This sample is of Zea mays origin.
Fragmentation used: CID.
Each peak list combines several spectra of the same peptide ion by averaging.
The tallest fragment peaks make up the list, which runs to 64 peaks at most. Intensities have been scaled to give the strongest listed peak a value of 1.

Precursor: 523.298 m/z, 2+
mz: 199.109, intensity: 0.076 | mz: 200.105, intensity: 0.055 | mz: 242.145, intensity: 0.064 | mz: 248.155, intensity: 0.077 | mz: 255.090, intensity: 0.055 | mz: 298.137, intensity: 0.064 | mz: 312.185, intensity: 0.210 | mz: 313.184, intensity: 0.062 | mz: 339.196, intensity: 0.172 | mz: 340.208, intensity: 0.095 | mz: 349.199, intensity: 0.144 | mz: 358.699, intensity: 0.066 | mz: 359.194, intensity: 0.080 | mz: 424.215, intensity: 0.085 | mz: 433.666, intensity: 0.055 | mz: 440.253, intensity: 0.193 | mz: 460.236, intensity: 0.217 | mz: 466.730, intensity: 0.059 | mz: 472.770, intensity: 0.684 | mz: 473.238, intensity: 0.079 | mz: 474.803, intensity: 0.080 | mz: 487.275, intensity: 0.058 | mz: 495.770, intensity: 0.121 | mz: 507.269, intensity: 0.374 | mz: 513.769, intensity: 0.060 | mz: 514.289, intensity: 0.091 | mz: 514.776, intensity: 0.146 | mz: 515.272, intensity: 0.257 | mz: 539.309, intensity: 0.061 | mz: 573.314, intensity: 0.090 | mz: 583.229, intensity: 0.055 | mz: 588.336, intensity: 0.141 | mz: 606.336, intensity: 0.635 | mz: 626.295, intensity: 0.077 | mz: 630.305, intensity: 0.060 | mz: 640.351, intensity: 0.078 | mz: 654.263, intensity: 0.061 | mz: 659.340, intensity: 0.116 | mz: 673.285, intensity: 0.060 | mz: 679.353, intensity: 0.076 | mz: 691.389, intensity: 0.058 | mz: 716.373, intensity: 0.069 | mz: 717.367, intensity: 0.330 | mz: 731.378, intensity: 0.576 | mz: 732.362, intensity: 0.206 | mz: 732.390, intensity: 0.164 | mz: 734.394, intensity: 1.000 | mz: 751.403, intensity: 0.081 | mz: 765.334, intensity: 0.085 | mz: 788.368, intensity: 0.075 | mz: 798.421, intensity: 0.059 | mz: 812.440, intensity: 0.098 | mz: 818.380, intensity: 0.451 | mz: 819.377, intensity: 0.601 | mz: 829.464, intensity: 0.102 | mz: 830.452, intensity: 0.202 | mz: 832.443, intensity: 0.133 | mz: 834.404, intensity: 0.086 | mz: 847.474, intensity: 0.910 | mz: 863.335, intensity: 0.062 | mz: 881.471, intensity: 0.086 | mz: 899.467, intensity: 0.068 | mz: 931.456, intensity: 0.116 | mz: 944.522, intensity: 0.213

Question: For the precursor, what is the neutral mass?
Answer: 1044.581 Da, obtained as 2 × (m/z − 1.00728).

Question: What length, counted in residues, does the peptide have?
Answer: 10 residues in total.

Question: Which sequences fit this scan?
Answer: TPLQVSATTK
Confidence: 99%
Other contenders: none close

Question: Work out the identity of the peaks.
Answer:
- b2, 199.109
- int(LQ), 242.145
- y2, 248.155
- b3, 312.185
- b3 13C, 313.184
- int(PLQ), 339.196
- y3, 349.199
- y7-H2O 2+, 358.699
- y7-NH3 2+, 359.194
- y9 2+, 472.770
- y5, 507.269
- parent-H2O 2+, 514.289
- parent-NH3 2+, 514.776
- b5, 539.309
- y6, 606.336
- y7-H2O, 716.373
- y7-NH3, 717.367
- y7, 734.394
- b8, 798.421
- y8-H2O, 829.464
- y8-NH3, 830.452
- y8, 847.474
- b9-H2O, 881.471
- b9, 899.467
- y9, 944.522

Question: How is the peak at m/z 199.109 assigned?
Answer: What appears at m/z 199.109 is b2, namely the first 2 residues (TP), charge 1+.